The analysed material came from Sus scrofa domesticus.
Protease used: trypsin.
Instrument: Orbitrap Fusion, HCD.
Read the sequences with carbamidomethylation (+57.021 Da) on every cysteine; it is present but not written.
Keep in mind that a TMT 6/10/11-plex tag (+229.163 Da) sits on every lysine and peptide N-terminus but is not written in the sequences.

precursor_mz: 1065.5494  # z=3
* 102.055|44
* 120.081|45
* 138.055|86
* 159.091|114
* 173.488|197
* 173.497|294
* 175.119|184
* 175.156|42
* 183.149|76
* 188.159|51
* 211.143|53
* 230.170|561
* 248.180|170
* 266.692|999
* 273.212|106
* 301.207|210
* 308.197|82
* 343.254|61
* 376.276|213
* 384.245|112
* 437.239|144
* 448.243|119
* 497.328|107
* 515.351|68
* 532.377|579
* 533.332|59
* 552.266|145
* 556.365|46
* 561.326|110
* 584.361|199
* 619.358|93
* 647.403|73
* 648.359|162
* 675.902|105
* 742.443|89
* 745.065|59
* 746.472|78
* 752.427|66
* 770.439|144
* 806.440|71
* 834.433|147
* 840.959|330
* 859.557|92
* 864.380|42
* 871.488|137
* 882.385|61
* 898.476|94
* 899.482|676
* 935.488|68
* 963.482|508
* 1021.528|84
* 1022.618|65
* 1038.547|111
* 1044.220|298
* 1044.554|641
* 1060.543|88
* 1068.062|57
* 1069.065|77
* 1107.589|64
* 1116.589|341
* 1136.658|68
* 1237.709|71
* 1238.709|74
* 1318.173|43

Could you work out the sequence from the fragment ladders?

The precursor appears at m/z 1065.5494 with charge 3+; its neutral mass is 3193.626 Da.

Starting from water plus a proton (19.018), the y series reads from the C-terminus:
y1 175.119: +156.101 = R
y2 532.377: +357.258 = K(+229.16)
y3 647.403: +115.026 = D
y4 746.472: +99.069 = V
y5 859.557: +113.085 = L/I
y6 1022.618: +163.061 = Y
y7 1136.658: +114.040 = N
y8 1237.709: +101.051 = T
Interval from the last y ion to the full peptide (MH+): 1956.92 = an unassigned stretch

Reading the b ions from the N-terminus, with a proton (1.007) as the start:
b1 301.207: +300.200 = A with the terminal +229.16
b2 448.243: +147.036 = M(+15.99)
b3 561.326: +113.083 = L/I
b4 648.359: +87.033 = S
b5 834.433: +186.074 = W
b6 963.482: +129.049 = E
b7 1060.543: +97.061 = P

From b 1060.543, y 1237.709 and the neutral mass: 897.39 = an unassigned stretch

The steps fix AM(ox)LSWEP[gap 897.39]TNYLVDKR, where a mass stands for residues that they leave open. L is written for L/I.

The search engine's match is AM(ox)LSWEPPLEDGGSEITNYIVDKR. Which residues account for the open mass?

The gap of 897.39 is PLEDGGSEI, calculated 897.408.
Calculated mass 3193.637 Da; observed 3193.626 Da.

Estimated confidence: very strong
Annotation: 102.06 -> E immonium, 159.09 -> W immonium, 175.12 -> y1, 183.15 -> internal-PL-CO, 211.14 -> internal-PL, 230.17 -> tag ion, 266.69 -> y2^2+, 273.21 -> a1, 301.21 -> b1, 308.20 -> internal-PPL, 384.25 -> b2-CH4SO, 437.24 -> internal-EPPL, 448.24 -> b2, 497.33 -> b3-CH4SO, 515.35 -> y2-NH3, 532.38 -> y2, 533.33 -> a3, 552.27 -> internal-PPLED, 561.33 -> b3, 584.36 -> b4-CH4SO, 619.36 -> y8^2+, 647.40 -> y3, 648.36 -> b4, 675.90 -> y9^2+, 746.47 -> y4, 770.44 -> b5-CH4SO, 806.44 -> a5, 834.43 -> b5, 840.96 -> y13^2+, 859.56 -> y5, 898.48 -> y14^2+, 899.48 -> b6-CH4SO, 935.49 -> a6, 963.48 -> b6, 1022.62 -> y6, 1044.22 -> parent-CH4SO^3+, 1044.55 -> parent-CH4SO^3+ M+1, 1060.54 -> b7, 1068.06 -> y17^2+, 1107.59 -> y18-H2O^2+, 1116.59 -> y18^2+, 1136.66 -> y7, 1237.71 -> y8, 1238.71 -> y8 M+1